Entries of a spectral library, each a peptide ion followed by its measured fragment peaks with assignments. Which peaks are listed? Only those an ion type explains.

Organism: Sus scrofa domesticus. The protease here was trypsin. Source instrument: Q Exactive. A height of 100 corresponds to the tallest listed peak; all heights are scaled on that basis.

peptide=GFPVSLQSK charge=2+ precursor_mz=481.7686
101.071 13 Imm-Q
120.081 85 Imm-F
129.102 25 y1-H2O
130.086 6 y1-NH3
147.113 8 y1
169.133 91 PV-CO internal
173.128 6 SL-CO internal
177.102 88 a2
187.107 3 VS internal
197.128 26 PV internal
201.123 7 SL internal
205.097 9 b2
216.098 5 QS internal
216.133 5 y2-H2O
234.144 21 y2
266.150 5 PVS-H2O internal
284.160 15 PVS internal
329.184 10 SLQ internal
344.194 10 y3-H2O
345.177 13 y3-NH3
362.205 14 y3
379.723 46 y7++
397.246 3 PVSL internal
475.285 12 y4
525.302 7 PVSLQ internal
544.305 6 y5-H2O
562.318 100 y5
643.376 5 y6-H2O
661.388 48 y6
758.440 27 y7
Estimated confidence: confident, 99%

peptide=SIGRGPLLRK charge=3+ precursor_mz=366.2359
112.087 10 Imm-R-NH3
129.102 100 y1-H2O
130.086 21 y1-NH3
147.113 42 y1
173.128 34 a2
201.123 25 b2
284.663 24 b6++
303.214 9 y2
341.204 22 b7++
416.297 29 y3
568.320 96 b6
681.403 58 b7
Estimated confidence: confident, 98%

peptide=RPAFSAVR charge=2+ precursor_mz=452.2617
112.087 25 Imm-R-NH3
120.081 26 Imm-F
141.102 19 PA-CO internal
157.109 33 y1-H2O
158.092 20 y1-NH3
169.097 18 PA internal
175.119 100 y1
374.211 13 y7++
443.256 18 parent-H2O++
443.748 70 parent-NH3++
559.297 10 b5
579.326 14 y5
602.341 18 a6
613.309 10 b6-NH3
630.338 34 b6
650.362 20 y6
701.409 38 a7
729.410 16 b7
730.396 10 y7-NH3
747.414 74 y7
Estimated confidence: confident, 99%

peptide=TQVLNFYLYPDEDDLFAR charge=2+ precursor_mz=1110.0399
101.071 6 Imm-Q
120.081 12 Imm-F
136.075 13 Imm-Y
175.119 17 y1
212.103 8 b2-H2O
213.159 6 VL internal
228.134 13 QV internal
230.113 87 b2
262.118 6 NF internal
327.203 8 VLN internal
329.181 41 b3
375.203 7 LNF internal
393.223 5 y3
425.182 6 NFY internal
442.268 6 b4
506.309 32 y4
539.284 10 b5-NH3
621.336 24 y5
686.351 7 b6-NH3
703.377 8 b6
736.362 8 y6
849.421 6 b7-NH3
865.403 30 y7
980.428 8 y8
1077.484 100 y9
1240.546 55 y10
1353.631 39 y11
1516.693 39 y12
1663.762 16 y13
1777.803 15 y14
1890.896 6 y15
Estimated confidence: confident, 99%

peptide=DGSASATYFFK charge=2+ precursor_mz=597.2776
120.081 99 Imm-F
129.102 100 y1-H2O
130.086 34 y1-NH3
131.081 9 SA-CO internal
136.075 78 Imm-Y
145.060 12 a2
147.112 50 y1
159.076 13 SA internal
173.055 28 b2
242.076 41 b3-H2O
260.087 23 b3
294.180 29 y2
313.112 9 b4-H2O
441.247 34 y3
705.352 10 y5
776.397 20 y6
863.419 33 y7
934.461 9 y8
Estimated confidence: confident, 99%